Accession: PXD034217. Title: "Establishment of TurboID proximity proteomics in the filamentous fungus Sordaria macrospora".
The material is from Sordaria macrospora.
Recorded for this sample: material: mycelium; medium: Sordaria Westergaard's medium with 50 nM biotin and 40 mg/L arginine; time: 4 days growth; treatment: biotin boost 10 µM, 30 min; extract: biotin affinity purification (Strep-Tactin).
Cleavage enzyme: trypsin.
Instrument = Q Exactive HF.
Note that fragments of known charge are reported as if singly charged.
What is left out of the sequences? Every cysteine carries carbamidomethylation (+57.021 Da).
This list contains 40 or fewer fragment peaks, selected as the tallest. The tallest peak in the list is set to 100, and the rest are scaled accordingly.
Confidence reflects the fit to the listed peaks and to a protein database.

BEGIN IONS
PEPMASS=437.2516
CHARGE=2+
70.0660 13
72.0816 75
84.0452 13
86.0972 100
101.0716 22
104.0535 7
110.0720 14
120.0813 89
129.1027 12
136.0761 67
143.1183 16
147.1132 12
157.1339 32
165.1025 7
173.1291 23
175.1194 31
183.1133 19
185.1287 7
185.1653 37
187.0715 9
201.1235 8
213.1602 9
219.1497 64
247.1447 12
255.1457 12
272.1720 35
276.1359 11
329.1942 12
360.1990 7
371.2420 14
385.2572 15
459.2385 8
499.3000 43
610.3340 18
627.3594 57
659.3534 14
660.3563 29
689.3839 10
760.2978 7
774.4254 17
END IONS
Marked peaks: [(175.12, "y1+"), (272.17, "y2+"), (371.24, "y3+"), (499.30, "y4+"), (627.36, "y5+"), (774.43, "y6+"), (247.14, "b2+"), (255.15, "y2-NH3+"), (610.33, "y5-NH3+"), (219.15, "a2+"), (276.14, "internal FQ"), (70.07, "Imm-P"), (72.08, "Imm-V"), (84.05, "Imm-Q-NH3"), (101.07, "Imm-Q"), (120.08, "Imm-F")]
Candidate: VFQQVPR (99%)
Elemental formula: C40H64N12O10; Monoisotopic mass: 872.4868 Da; Intensity explained: 52%; Cleavages seen: 6 of 6; Residues whose order the peaks leave open: none